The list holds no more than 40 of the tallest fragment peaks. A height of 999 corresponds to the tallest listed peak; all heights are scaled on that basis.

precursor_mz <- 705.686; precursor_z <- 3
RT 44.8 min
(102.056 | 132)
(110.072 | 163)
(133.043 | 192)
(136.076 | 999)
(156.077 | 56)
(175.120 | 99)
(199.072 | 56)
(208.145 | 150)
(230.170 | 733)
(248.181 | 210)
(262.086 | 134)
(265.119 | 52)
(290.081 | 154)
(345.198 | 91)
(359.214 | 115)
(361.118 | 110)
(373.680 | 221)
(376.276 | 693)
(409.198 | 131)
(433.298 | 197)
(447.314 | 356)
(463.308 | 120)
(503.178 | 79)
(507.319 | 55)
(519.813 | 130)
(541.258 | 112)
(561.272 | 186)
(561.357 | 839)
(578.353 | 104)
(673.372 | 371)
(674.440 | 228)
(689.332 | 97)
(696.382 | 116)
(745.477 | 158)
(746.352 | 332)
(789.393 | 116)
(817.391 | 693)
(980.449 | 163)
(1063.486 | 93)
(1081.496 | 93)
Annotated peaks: {"376.28": "y1", "447.31": "y2", "561.36": "y3", "674.44": "y4", "745.48": "y5", "359.21": "b1", "561.27": "b3", "689.33": "b4", "746.35": "b5", "817.39": "b6", "980.45": "b7", "1081.50": "b8", "1063.49": "b8-H2O", "789.39": "a6", "262.09": "internal TC[+57.0215]", "265.12": "internal YT", "290.08": "internal C[+57.0215]E", "361.12": "internal C[+57.0215]EA", "102.06": "immonium E", "133.04": "immonium C(cam)", "136.08": "immonium Y", "230.17": "whole tag"}
Potential peptides:
#1 [+229.1629]-ESDQGAYTC[+57.0215]EAINAK[+229.1629] - 99%
Protein match: Heparan sulfate proteoglycan 2 (HSPG2, A0A669DVJ5)
Organism: Oreochromis niloticus
Neutral mass: 2114.036 Da

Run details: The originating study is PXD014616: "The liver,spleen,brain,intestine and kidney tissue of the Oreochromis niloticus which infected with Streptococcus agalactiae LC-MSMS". Sample origin: Oreochromis niloticus niloticus. The sample: fraction: 5. Peptides were generated by digestion with trypsin. The spectra come from Q Exactive, and fragmentation was by HCD.